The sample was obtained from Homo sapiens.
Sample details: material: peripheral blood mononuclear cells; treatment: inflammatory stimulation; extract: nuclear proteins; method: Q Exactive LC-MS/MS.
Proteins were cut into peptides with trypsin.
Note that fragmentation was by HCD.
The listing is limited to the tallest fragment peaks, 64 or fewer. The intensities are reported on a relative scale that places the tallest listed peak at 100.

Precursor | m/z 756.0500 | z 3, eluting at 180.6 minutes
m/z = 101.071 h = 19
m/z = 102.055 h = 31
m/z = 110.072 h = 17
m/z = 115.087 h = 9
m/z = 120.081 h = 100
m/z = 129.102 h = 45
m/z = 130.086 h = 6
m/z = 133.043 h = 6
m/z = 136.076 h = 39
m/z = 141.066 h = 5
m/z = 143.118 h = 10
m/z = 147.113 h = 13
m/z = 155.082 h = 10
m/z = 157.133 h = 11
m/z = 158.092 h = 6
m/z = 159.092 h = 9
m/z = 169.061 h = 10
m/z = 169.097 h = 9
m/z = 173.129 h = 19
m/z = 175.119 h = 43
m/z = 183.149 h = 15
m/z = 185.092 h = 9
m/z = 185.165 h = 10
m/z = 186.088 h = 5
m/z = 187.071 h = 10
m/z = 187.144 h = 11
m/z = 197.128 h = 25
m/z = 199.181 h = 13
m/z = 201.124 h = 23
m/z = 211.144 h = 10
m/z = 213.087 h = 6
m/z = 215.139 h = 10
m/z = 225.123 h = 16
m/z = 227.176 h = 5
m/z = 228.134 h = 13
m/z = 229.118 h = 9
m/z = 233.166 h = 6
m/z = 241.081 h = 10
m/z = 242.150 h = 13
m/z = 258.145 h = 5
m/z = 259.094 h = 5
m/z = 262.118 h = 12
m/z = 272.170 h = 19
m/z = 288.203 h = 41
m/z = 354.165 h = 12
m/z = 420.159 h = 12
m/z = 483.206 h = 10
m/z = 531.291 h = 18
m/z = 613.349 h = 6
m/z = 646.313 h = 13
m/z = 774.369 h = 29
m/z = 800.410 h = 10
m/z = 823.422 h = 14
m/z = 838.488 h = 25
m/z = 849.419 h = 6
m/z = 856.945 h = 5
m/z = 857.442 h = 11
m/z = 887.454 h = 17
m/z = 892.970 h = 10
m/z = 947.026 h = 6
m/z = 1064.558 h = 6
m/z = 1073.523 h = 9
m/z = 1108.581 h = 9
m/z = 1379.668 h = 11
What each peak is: y1+ at 175.119, y2+ at 288.203, y4+ at 531.291, y5+ at 646.313, y6+ at 774.369, y7+ at 887.454, y9+ at 1073.523, y13++ at 800.410, y14++ at 856.945, b2+ at 225.123, b3+ at 354.165, b4+ at 483.206, b7+ at 823.422, b9+ at 1064.558, b12+ at 1379.668, y1-NH3+ at 158.092, a2+ at 197.128, immonium Q at 101.071, immonium E at 102.055
Proposed peptide: [-17.0265]-QLEEALRIQEGEIQDQDLR
ID confidence: high
Modifications: cyclisation to pyroglutamate on the N-terminus
Chemical formula: C95H156N28O36
Error: +2.0 ppm
Bonds covered: 14 of 18
From protein: Centrosome-associated protein CEP250 (CEP250, Q9BV73)
Location: 2014-2032
Species: Homo sapiens
Observed mass: 2265.128 Da
Stretches of unproven order: Q1-L2, I8-Q9, G11-E12, Q16-D17